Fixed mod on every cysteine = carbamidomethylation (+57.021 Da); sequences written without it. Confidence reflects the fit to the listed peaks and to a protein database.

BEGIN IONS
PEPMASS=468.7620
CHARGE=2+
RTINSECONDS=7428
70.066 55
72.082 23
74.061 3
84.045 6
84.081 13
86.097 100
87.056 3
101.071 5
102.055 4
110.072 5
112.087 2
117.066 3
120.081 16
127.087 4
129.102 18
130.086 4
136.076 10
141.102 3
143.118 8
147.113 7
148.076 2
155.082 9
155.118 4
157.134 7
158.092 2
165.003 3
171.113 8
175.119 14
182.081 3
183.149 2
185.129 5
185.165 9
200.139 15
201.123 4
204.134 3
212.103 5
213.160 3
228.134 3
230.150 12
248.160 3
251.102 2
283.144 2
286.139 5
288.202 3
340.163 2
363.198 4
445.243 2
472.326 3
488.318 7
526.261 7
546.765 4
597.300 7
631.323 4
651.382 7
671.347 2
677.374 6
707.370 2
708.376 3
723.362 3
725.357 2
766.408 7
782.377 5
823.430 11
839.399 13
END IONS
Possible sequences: {"LGDYSLLR": "99%"}
Modified residues: none
Chemical formula: C42H69N11O13
Theoretical neutral mass: 935.5076 Da
Error: +1.9 ppm
Bonds covered: 6 of 7
Fragment ions: 175.119: y1; 288.202: y2; 488.318: y4; 651.382: y5; 766.408: y6; 823.430: y7; 171.113: b2; 286.139: b3; 158.092: y1-NH3; 143.118: a2; 86.097: imm L/I; 112.087: imm R-NH3; 136.076: imm Y

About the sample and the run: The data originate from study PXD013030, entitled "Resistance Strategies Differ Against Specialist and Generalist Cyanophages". The sample: organism: Synechococcus; treatment: uninfected. Digested with trypsin. Instrument: Q Exactive (fragmentation by HCD).